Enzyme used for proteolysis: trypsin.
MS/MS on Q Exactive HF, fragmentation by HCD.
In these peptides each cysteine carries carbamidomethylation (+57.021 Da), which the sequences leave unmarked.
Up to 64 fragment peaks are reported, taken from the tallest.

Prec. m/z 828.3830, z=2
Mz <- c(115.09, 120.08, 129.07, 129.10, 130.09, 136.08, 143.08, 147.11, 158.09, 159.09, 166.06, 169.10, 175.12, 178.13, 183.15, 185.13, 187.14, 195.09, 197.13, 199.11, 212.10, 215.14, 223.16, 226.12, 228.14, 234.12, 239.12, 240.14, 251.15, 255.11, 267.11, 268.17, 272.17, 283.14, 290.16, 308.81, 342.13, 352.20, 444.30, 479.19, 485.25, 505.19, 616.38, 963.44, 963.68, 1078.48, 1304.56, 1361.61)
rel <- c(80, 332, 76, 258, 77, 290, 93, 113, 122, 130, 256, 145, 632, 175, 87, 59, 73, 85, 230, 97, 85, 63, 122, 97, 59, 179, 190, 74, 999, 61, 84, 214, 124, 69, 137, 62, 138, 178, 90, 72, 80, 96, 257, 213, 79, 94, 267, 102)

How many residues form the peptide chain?
Residues: 12.

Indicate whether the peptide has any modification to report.
Negative.

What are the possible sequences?
1. LHTPEDYWEYFR, high

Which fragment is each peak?
immonium F = 120.08, immonium Y = 136.08, y1-17 = 158.09, immonium W = 159.09, y1 = 175.12, internal-TP = 199.11, a2 = 223.16, internal-HT = 239.12, b2 = 251.15, internal-PED = 342.13, b3 = 352.20, y3 = 485.25, internal-PEDY = 505.19, y6 = 963.44, y7 = 1078.48, y9 = 1304.56